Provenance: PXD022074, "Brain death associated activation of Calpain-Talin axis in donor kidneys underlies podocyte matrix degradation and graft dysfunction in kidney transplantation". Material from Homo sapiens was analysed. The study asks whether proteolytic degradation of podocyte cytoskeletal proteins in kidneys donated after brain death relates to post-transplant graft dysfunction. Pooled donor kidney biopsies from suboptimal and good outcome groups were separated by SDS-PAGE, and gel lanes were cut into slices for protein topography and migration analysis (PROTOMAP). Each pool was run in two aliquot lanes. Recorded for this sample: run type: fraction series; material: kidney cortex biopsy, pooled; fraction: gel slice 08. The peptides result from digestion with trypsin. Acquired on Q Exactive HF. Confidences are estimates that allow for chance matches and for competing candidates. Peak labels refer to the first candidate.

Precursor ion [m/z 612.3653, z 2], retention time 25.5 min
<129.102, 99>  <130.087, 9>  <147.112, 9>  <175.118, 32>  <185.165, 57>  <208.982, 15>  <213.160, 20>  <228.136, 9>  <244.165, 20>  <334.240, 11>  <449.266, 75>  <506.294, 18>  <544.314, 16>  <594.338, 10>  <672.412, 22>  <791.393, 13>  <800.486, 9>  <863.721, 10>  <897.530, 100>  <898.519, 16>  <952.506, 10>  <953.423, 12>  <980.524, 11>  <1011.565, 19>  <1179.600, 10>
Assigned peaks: y1 175.12; y4 544.31; y5 672.41; y6 800.49; y7 897.53; y7++ 449.27; y8 1011.57; y8++ 506.29; b2 213.16; a2 185.17
Peptide call: VLNPQKQQLR
Certainty: very high, 99%
Modified residues: none
Monoisotopic mass: 1222.7146 Da
Error: +1.2 ppm
Share of listed intensity explained: 58%
Taxon: Homo sapiens
Order taken from the database: V1-L2, Q7-L9